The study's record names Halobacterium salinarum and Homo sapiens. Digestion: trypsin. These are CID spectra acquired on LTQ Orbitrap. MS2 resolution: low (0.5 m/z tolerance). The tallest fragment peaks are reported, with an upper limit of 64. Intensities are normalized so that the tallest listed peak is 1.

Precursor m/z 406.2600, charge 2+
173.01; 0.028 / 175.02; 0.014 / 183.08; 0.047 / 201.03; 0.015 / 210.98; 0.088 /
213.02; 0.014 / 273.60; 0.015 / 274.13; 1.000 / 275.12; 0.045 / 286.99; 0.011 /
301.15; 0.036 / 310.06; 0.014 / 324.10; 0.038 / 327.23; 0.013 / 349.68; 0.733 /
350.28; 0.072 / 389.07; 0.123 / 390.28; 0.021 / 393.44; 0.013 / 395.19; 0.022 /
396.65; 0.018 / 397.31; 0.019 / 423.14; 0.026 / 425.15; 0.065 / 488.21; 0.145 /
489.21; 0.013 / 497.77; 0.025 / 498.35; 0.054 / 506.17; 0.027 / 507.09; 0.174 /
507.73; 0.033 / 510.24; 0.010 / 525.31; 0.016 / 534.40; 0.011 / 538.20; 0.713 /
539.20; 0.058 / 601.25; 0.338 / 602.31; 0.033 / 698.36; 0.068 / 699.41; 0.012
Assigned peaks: y1 +R = 175.02, y2 +V = 274.13, y3 +D = 389.07, y4 +V = 488.21, y5 +L = 601.25, y5^2 = 301.15, y6 +P = 698.36, y6^2 = 349.68, b2 +LP = 210.98, b3 +L = 324.10, b4 +V = 423.14, b5 +D = 538.20, a2 = 183.08, a4 = 395.19, y4 iso1 = 489.21, b5 iso1 = 539.20, y5 iso1 = 602.31, y6 iso1 = 699.41
Proposed peptides:
1. LPLVDVR [90%]
Modified residues: none
Formula: C37H66N10O10
Calculated mass: 810.4963 Da
Matched intensity: 83%
Bonds covered: 6 of 6
Precursor neutral mass: 810.505 Da
Peptide ends: one end was not made by the enzyme
Order not shown by the fragments: none